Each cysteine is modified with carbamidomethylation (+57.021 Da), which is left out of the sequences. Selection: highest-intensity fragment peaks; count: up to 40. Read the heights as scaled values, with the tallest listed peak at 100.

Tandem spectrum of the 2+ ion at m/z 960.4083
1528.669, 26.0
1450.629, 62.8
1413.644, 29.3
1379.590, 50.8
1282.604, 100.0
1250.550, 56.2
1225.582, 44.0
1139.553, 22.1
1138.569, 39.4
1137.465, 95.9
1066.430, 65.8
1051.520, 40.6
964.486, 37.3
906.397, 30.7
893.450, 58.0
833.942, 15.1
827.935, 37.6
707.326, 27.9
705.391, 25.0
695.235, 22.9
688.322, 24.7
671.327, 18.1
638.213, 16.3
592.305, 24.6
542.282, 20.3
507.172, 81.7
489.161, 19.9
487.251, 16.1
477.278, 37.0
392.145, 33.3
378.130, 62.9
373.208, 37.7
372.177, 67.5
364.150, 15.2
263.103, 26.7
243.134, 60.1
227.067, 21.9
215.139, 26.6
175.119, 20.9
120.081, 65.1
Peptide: [+42.0106]-SDFDMGSSSAGMLDSSKR, probability 99%
Modified residues: acetylation on the N-terminus
Elemental formula: C76H122N22O32S2
Theoretical neutral mass: 1918.8037 Da
Observed mass: 1918.802 Da
Order taken from the database: S1-F3, G11-M12, S15-K17
Fragment ions:
y1: 175.119
y4: 477.278
y5: 592.305
y6: 705.391
y8: 893.450
y9: 964.486
y10: 1051.520
y12: 1225.582
y13: 1282.604
y14: 1413.644
y14(2+): 707.326
y15: 1528.669
b3: 392.145
b4: 507.172
b5: 638.213
b6: 695.235
b2-18: 227.067
b4-18: 489.161
a3: 364.150
int DF: 263.103
int DFD: 378.130
Imm-F: 120.081
Another precursor seems to contribute: LEEVAELACSMSNNPEK/2 at m/z 960.94, with b2 243.134, b3 372.177, y3 373.208, y4 487.251, b5 542.282, b6 671.327, y6 688.322, y8 906.397, y9 1066.430, y10 1137.465, y11 1250.550, y12 1379.590, y13 1450.629

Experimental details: The sample was prepared from Actinia fragacea. Conditions of this sample: extract: SDT buffer protein extract, trypsin digest. For digestion, trypsin was used. Run on Q Exactive HF, fragmented with HCD.